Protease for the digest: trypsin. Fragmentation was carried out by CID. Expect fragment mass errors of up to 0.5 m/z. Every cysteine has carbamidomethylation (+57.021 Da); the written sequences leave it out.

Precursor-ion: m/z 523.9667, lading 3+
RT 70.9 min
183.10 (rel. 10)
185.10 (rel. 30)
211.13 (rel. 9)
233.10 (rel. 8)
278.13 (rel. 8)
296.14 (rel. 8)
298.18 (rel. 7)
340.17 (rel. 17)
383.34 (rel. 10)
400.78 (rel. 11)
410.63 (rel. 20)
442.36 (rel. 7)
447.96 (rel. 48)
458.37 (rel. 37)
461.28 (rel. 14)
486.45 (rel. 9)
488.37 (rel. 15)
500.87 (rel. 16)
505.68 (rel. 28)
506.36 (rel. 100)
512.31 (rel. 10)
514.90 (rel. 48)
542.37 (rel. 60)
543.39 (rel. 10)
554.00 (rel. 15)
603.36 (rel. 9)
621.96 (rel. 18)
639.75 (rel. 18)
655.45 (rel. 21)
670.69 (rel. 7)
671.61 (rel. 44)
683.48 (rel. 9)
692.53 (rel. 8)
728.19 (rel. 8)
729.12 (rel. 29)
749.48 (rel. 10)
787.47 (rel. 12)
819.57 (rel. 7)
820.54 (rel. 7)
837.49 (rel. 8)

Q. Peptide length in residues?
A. The peptide has 13 residues.

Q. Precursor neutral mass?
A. Mass (neutral) 1568.878 Da, computed as (m/z − 1.00728) × 3.

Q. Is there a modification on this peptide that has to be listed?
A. Yes, the peptide has a heavy SILAC label on K4 and a heavy SILAC label on R13.

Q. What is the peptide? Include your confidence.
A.
1. IDVK[Label:13C(6)15N(2)]GEHQLPLFR[Label:13C(6)15N(4)] (confidence 99%)

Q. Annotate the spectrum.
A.
185.10	y1
542.37	y4
655.45	y5
554.00	y9++
621.96	y10++
671.61	y11++
447.96	y11+++
729.12	y12++
486.45	y12+++
787.47	b7
458.37	b8++
514.90	b9++
211.13	b2-H2O
543.39	y4 M+1